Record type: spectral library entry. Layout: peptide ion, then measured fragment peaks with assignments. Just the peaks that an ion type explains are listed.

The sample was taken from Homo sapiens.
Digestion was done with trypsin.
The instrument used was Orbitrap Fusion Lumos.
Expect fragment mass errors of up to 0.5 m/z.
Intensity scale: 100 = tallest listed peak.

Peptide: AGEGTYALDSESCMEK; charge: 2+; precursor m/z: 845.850
1112.4  100 (y10)
129.1  94 (b2)
136.0  85 (imm(Y))
1041.4  84 (y9)
928.4  83 (y8)
813.4  76 (y7)
1275.6  67 (y11)
258.1  55 (b3)
597.3  52 (y5)
632.3  51 (b7-H2O)
398.2  43 (b5-H2O)
1113.5  42 (y10 iso1)
147.2  42 (y1)
561.2  39 (b6-H2O)
1042.5  37 (y9 iso1)
240.2  35 (b3-H2O)
1276.4  34 (y11 iso1)
388.2  31 (a5)
407.3  31 (y3)
510.3  29 (y4)
633.2  27 (b7-H2O iso1)
837.0  21 (prec-H2O^2)
How sure: high

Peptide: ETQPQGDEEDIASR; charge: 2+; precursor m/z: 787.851
1216.5  100 (y11)
991.4  49 (y9)
609.0  49 (y11^2)
1217.5  47 (y11 iso1)
446.3  27 (y4)
819.4  20 (y7)
992.4  17 (y9 iso1)
333.2  16 (y3)
341.2  15 (b3-H2O)
1119.4  15 (y10)
663.8  13 (y12-H2O^2)
1102.5  13 (y10-NH3)
213.1  13 (b2-H2O)
175.2  11 (y1)
561.3  11 (y5)
690.4  10 (y6)
551.6  9 (y10-H2O^2)
934.4  8 (y8)
262.2  8 (y2)
1120.5  6 (y10 iso1)
820.4  6 (y7 iso1)
1198.5  5 (y11-H2O)
1103.5  5 (y10-NH3 iso1)
447.3  4 (y4 iso1)
801.4  4 (y7-H2O)
359.2  4 (b3)
245.2  4 (y2-NH3)
244.2  3 (y2-H2O)
158.1  3 (y1-NH3)
231.1  3 (b2)
203.2  3 (a2)
935.4  3 (y8 iso1)
1327.5  3 (y12-NH3)
316.2  3 (y3-NH3)
How sure: high